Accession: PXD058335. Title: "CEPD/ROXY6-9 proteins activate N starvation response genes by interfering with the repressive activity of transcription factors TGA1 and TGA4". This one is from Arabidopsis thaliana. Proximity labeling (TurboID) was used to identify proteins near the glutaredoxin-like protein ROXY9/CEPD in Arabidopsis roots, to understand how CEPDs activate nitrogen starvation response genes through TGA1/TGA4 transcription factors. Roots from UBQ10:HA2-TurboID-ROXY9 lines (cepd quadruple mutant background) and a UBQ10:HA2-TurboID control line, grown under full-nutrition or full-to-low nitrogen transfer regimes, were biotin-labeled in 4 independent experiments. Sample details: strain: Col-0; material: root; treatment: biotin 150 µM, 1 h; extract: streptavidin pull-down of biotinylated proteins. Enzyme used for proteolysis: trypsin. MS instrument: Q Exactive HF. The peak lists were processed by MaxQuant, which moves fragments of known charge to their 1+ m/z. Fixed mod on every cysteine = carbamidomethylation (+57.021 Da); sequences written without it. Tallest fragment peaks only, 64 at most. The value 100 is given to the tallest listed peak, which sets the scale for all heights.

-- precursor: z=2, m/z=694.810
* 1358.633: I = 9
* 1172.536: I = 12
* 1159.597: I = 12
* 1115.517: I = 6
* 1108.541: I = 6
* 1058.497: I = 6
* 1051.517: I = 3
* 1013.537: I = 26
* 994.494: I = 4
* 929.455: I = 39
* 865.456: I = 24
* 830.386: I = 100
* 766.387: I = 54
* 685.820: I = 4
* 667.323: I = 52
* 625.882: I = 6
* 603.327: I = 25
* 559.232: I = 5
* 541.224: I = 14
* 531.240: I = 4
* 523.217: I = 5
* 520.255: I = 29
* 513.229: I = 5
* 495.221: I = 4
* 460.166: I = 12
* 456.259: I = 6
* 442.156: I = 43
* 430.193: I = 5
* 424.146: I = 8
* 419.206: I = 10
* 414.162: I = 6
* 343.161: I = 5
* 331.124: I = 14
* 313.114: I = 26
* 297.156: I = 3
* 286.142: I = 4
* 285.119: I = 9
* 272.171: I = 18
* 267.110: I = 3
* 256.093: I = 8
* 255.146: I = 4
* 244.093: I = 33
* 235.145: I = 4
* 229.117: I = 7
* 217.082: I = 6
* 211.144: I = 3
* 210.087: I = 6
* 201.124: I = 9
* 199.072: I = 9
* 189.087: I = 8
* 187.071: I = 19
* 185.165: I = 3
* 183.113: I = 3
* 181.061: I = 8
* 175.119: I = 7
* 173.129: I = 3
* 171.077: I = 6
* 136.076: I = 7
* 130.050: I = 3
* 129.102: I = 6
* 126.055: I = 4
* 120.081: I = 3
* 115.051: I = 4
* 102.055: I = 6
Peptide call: ESGGEVYFTM[Oxidation]PR (confidence 0.99)
Mods: oxidation on M10; Molecular formula: C60H89N15O21S; Share of listed intensity explained: 80%; Backbone bonds with an ion: 10 of 11; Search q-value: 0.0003; Precursor neutral mass: 1387.605 Da
Fragment matches:
a1: 102.06
int(GG): 115.05
immonium F: 120.08
immonium Y: 136.08
y1: 175.12
int(GE): 187.07
a2: 189.09
b2-H2O: 199.07
int(EV-CO): 201.12
b2: 217.08
int(EV): 229.12
int(GGE): 244.09
y2-NH3: 255.15
b3-H2O: 256.09
y2: 272.17
b4-H2O: 313.11
b4: 331.12
int(GGEV): 343.16
y3: 419.21
b5-H2O: 442.16
y4-CH4SO: 456.26
b5: 460.17
y4: 520.26
a6: 531.24
b6-H2O: 541.22
b6: 559.23
y5-CH4SO: 603.33
y5: 667.32
y6-CH4SO: 766.39
y6: 830.39
y7-CH4SO: 865.46
y7: 929.46
y8-CH4SO: 994.49
y9-CH4SO: 1051.52
y8: 1058.50
y10-CH4SO: 1108.54
y9: 1115.52
y10: 1172.54